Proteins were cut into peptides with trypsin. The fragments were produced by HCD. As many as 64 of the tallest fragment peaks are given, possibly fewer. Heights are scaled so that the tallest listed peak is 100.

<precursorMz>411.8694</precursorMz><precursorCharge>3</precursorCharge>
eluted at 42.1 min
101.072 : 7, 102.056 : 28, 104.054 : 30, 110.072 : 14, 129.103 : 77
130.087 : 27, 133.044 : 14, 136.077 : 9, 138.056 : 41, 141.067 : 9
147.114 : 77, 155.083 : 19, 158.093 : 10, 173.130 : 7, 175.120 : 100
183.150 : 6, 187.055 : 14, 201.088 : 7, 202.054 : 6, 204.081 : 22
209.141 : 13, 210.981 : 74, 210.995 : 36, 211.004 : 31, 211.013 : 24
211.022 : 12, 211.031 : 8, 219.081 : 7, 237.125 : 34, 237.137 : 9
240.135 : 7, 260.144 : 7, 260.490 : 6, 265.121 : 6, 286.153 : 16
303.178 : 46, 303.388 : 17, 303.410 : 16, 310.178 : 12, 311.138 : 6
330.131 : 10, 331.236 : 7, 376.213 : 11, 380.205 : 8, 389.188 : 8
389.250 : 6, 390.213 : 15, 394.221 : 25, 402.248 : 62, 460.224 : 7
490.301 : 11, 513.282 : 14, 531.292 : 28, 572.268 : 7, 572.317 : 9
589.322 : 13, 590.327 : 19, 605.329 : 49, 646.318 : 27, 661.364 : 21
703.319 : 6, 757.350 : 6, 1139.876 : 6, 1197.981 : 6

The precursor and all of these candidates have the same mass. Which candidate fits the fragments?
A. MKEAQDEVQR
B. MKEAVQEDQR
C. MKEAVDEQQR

The answer is A. b and y ions matched: 9 for A, 5 for B and 5 for C.

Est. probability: 98%
Assigned peaks:
ion	m/z
y1 +R	175.120
y2 +Q	303.178
y3 +V	402.248
y4 +E	531.292
y5 +D	646.318
b2 +MK	260.144
b3 +E	389.188
b4 +A	460.224
b6 +QD	703.319
y1-NH3	158.093
y2-NH3	286.153
y4-H2O	513.282
y6-NH3	757.350
imm(Q)	101.072
imm(E)	102.056
imm(M)	104.054